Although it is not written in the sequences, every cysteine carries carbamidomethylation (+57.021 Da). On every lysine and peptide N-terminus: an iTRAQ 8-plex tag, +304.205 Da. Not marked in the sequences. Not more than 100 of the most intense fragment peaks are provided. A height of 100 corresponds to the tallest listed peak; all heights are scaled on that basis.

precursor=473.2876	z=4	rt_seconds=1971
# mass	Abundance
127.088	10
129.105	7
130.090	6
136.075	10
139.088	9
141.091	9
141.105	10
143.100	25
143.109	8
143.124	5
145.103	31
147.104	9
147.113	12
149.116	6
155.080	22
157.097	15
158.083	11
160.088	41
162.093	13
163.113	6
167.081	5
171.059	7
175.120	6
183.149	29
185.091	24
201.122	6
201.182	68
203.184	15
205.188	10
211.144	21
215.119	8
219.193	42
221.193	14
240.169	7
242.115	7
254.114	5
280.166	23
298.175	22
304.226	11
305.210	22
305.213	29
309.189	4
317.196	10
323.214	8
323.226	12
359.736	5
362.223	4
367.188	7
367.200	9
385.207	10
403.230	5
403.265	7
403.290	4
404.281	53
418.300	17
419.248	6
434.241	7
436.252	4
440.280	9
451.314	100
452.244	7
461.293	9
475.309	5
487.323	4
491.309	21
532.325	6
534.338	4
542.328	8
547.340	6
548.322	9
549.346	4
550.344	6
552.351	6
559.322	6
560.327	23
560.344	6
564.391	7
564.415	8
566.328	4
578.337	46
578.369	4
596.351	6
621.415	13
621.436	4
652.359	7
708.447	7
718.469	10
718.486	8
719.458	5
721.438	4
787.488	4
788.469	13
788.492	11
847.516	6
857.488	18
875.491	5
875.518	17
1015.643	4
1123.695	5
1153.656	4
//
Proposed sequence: VSSPLSPLSPGIK, 0.99
Modified residues: only the fixed ones; Formula: C72[13C]14H148N20[15N]2O24; Monoisotopic mass: 1889.1447 Da; Error: -12.4 ppm; Intensity explained: 32%; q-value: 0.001; Protein match: CTTNBP2 N-terminal-like protein (Cttnbp2nl, Q99LJ0); Taxon: Mus musculus; Observed mass: 1889.121 Da
Peak identities: 451.314: y1, 404.281: b1, 578.337: b3, 560.327: b3-H2O, 305.210: tag ion, 298.175: internal SPL, 491.309: b2, 857.488: b6-H2O, 875.518: b6, 621.415: y3, 788.492: b5, 385.207: internal SSPL, 718.469: y4, 564.391: y2, 403.265: y5++, 452.244: internal PLSPG, 847.516: a6, 550.344: a3, 359.736: y4++, 787.488: y5-H2O, 1015.643: y7

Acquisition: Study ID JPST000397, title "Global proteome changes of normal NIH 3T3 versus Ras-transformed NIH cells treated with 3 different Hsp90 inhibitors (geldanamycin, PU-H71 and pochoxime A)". Sample from Mus musculus. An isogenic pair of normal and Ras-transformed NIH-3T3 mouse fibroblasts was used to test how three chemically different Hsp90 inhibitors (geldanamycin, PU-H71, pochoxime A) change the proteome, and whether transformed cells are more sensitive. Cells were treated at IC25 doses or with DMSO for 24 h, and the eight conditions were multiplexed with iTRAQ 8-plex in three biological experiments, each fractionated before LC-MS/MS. The sample: material: cultured fibroblast cells; time: 24 h treatment; medium: DMEM with 10% fetal bovine serum; mixed in run: normal NIH-3T3 and Ras-transformed NIH-3T3 cells treated with vehicle (DMSO), geldanamycin, PU-H71 or pochoxime A. The protein sample was treated with trypsin for digestion. The instrument used was TripleTOF 5600.